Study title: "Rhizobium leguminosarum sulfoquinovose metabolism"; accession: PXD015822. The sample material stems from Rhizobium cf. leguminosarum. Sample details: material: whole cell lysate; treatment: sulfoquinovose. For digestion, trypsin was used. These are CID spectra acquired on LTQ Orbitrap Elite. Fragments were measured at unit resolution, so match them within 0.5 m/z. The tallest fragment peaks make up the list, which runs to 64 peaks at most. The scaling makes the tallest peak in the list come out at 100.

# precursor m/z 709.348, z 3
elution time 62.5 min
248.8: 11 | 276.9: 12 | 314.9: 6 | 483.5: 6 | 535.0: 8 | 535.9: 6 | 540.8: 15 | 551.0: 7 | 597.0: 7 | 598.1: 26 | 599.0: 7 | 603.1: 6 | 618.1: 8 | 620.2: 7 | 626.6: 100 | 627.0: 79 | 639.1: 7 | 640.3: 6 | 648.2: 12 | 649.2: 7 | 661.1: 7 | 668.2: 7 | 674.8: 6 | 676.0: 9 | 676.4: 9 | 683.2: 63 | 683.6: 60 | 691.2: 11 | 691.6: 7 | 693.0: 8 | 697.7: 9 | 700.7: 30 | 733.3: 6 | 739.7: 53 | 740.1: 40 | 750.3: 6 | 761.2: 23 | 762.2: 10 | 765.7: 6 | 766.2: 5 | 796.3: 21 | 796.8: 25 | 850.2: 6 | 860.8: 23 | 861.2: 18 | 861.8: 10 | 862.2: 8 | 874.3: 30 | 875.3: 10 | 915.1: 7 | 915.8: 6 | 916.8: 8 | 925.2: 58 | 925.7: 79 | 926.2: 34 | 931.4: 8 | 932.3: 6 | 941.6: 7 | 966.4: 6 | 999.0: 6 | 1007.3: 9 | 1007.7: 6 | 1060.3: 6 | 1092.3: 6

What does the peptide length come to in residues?
Peptide length = 18 residues.

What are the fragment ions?
b2 = 276.9; y8²⁺ = 483.5; b4 = 535.0; y9²⁺ = 540.8; y10²⁺ = 598.1; y11-NH3²⁺ or y11-H2O²⁺ = 618.1; y11²⁺ = 626.6; y5 = 639.1; b5 = 648.2; y12²⁺ = 683.2; a6 = 733.3; y13²⁺ = 739.7; b6 = 761.2; b6 isotope = 762.2; y14²⁺ = 796.8; b15-H2O²⁺ = 850.2; y15²⁺ = 860.8; b7 = 874.3; b7 isotope = 875.3; y16-NH3²⁺ or y16-H2O²⁺ = 916.8; y16²⁺ = 925.7; b8 = 931.4; b8 isotope = 932.3; y8 = 966.4; y17²⁺ = 1007.3

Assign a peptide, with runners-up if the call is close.
LYEELLIGDNPETTEHPR (confidence 0.99)